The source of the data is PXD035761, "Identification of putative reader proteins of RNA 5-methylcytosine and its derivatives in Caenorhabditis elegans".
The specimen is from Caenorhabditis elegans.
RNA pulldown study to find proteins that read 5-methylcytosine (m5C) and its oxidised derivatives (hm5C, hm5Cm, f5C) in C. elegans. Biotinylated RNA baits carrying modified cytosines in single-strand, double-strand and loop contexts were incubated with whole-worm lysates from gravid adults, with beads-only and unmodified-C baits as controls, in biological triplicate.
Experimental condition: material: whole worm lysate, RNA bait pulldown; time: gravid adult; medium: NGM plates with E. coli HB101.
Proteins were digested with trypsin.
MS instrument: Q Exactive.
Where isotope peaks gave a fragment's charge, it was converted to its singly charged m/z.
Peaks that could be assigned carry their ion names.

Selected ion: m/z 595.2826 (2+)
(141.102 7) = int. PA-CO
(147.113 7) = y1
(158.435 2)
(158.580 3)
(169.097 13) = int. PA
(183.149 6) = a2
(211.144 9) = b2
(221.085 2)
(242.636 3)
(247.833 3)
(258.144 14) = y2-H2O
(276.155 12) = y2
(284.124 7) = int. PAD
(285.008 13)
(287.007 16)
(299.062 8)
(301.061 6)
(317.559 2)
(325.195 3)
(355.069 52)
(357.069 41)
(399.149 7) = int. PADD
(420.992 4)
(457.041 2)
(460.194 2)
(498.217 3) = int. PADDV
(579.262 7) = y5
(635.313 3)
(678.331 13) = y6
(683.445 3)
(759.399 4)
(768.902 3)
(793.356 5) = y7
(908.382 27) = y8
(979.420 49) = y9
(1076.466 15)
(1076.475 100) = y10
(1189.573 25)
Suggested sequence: LPADDVTSDEK
Estimated probability: 99%
Modifications: none | Molecular formula: C49H80N12O22 | Error: -0.3 ppm | Explained intensity: 57% | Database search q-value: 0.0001 | Protein match: Death domain-containing protein (thoc-1, Q9N5E3) | Position in protein: 600-610 | Measured neutral mass: 1188.551 Da | Order taken from the database: T7-D9